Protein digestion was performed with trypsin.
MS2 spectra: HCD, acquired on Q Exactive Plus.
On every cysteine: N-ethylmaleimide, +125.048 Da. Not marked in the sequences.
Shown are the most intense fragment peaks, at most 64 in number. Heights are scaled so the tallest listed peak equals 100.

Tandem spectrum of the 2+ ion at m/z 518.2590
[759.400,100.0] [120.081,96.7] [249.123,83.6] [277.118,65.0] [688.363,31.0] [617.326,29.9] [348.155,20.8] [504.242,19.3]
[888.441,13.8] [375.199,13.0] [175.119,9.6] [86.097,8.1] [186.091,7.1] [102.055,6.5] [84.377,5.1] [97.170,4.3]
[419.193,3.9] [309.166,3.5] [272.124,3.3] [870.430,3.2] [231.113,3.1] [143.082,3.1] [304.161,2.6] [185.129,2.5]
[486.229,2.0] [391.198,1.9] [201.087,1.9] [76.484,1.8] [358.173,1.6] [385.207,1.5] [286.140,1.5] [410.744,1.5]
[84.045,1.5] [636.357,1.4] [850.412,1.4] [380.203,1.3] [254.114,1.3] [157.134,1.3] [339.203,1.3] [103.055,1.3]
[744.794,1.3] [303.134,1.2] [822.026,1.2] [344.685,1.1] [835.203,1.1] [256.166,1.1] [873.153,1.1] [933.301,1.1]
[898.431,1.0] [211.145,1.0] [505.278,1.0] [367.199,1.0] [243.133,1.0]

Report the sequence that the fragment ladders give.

Precursor at m/z 518.2590 and 2+, hence neutral mass 1034.503 Da.

y ions in order from the C-terminus, measured from water plus a proton (19.018):
y1 175.119: +156.101 = R
y2 304.161: +129.042 = E
y3 375.199: +71.038 = A
y4 504.242: +129.043 = E
y5 617.326: +113.084 = L/I
y6 688.363: +71.037 = A
y7 759.400: +71.037 = A
y8 888.441: +129.041 = E
The whole peptide (MH+) lies 147.07 above the last y ion, matching F

The b ladder begins at 1.007 (a proton) and is read from the N-terminus:
b2 277.118: +276.111 = tentatively E + F, order unknown
b3 348.155: +71.037 = A
b4 419.193: +71.038 = A

The matched sequence, FEAALEAER, has a theoretical mass of 1034.503 Da. The mass differences alone cannot distinguish L from I.

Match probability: 0.99
Matched peaks: 84.045 [immonium E-18] | 86.097 [immonium L/I] | 102.055 [immonium E] | 120.081 [immonium F] | 143.082 [internal-AA] | 157.134 [internal-AL-28] | 175.119 [y1] | 185.129 [internal-AL] | 201.087 [internal-EA] | 243.133 [internal-LE] | 249.123 [a2] | 254.114 [internal-EAA-18] | 256.166 [internal-AAL] | 272.124 [internal-EAA] | 277.118 [b2] | 304.161 [y2] | 309.166 [y5^2+] | 344.685 [y6^2+] | 348.155 [b3] | 358.173 [y3-17] | 375.199 [y3] | 380.203 [y7^2+] | 385.207 [internal-EAAL] | 391.198 [a4] | 419.193 [b4] | 486.229 [y4-18] | 504.242 [y4] | 617.326 [y5] | 688.363 [y6] | 759.400 [y7] | 870.430 [y8-18] | 888.441 [y8]